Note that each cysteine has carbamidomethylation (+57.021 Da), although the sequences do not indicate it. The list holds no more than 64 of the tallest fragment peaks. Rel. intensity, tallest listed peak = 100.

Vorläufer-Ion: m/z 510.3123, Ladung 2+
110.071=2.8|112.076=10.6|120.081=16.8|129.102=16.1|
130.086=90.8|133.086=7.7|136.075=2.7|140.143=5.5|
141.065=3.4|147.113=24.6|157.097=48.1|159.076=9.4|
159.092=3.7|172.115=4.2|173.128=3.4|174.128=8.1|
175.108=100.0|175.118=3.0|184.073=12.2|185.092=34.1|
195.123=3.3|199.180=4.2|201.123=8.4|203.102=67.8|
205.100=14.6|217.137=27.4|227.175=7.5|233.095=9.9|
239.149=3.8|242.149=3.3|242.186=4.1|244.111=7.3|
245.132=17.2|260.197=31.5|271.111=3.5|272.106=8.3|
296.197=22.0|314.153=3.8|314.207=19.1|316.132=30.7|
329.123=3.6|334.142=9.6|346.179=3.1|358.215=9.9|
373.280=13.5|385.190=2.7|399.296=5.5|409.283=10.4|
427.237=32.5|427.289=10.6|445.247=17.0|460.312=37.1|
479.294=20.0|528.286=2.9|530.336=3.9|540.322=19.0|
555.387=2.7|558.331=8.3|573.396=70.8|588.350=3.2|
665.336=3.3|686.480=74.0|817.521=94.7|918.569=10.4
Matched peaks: a2 (175.108) | y7 (817.521) | y1-NH3 (130.086) | y6 (686.480) | y5 (573.396) | b2 (203.102) | y4 (460.312) | b2-H2O (185.092) | y2 (260.197) | b3-H2O (316.132) | int(MI-CO) (217.137) | y1 (147.113) | int(ILS-H2O) (296.197) | int(ILS) (314.207) | int(MI) (245.132) | int(MILS) (445.247) | y1-H2O (129.102) | int(TM-CO) (205.100) | y3 (373.280) | int(ILSI) (427.289) | y8 (918.569) | int(MIL) (358.215) | int(TM) (233.095) | b3 (334.142) | int(LS) (201.123) | int(IL) (227.175) | int(IL-CO) (199.180) | y2-H2O (242.186) | int(LS-CO) (173.128) | int(TMI) (346.179) | y5-H2O (555.387)
Proposed peptide: TTMILSILK (confidence 99%)
Modifications: none; Molecular formula: C46H86N10O13S; Error: +0.4 ppm; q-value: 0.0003; Protein match: Cobalamin synthesis protein (A0A0F7SFF7); Precursor neutral mass: 1018.610 Da; Order not shown by the fragments: none

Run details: Taxonomy: Phaffia rhodozyma. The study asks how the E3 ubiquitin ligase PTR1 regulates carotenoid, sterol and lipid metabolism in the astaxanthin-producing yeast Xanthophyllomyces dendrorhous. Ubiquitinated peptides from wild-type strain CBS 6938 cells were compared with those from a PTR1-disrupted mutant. Conditions of this sample: strain: CBS 6938; material: cells; time: 12 h culture; extract: K-ε-GG ubiquitin remnant peptide enrichment. Digest: trypsin. Instrument and fragmentation method: Q Exactive HF-X, HCD.